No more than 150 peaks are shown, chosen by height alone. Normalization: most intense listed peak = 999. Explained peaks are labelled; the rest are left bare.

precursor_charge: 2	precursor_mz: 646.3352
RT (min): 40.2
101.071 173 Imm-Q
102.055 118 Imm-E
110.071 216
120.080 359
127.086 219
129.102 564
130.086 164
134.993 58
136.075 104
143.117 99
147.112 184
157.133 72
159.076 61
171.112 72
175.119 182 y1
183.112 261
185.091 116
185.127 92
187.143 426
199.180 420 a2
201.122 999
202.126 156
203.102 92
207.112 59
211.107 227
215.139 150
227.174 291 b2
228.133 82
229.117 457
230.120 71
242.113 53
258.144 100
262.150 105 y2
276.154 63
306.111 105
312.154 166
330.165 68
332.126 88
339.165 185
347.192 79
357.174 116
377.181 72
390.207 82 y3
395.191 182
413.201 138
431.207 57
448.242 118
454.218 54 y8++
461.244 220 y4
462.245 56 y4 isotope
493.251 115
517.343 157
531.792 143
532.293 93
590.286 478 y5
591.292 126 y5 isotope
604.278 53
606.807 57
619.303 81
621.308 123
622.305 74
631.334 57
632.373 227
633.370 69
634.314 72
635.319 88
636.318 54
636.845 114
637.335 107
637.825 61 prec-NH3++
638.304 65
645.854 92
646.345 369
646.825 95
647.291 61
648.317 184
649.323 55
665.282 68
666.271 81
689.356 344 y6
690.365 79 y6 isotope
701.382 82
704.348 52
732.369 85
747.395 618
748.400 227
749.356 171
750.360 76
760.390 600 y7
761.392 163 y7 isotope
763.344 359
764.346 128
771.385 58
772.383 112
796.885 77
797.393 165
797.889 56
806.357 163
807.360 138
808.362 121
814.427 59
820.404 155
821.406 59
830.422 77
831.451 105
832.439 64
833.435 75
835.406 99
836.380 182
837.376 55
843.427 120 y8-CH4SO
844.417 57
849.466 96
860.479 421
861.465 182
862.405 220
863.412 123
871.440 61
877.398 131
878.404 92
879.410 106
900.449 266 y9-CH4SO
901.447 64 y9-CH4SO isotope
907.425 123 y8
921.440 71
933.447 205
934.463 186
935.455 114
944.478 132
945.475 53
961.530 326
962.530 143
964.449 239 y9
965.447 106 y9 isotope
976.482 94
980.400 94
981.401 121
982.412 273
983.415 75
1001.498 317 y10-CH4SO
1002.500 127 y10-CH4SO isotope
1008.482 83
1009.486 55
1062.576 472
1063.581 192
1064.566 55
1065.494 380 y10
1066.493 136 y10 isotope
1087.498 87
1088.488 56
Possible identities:
1. LLTGM[+15.9949]AVEAQSR - 99%
Elemental formula: C53H94N16O19S
Calculated monoisotopic mass: 1290.6602 Da
Explained intensity: 23%
Cleavages seen: 10 of 11
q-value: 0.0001
Species: Vibrio cholerae
Precursor neutral mass: 1290.656 Da
Residues the ladder does not order: none

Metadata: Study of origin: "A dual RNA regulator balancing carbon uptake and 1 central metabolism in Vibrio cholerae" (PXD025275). Taxon: Vibrio cholerae O1 biovar El Tor str. N16961. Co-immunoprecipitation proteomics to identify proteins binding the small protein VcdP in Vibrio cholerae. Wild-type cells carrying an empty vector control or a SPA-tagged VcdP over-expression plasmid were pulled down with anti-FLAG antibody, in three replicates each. Recorded for this sample: material: cell lysate immunoprecipitate; genotype: wild type with SPA-tagged vcdP over-expression plasmid; treatment: anti-FLAG pull-down; medium: LB; time: mid-log phase. Digested with trypsin. Acquired on Q Exactive Plus with HCD.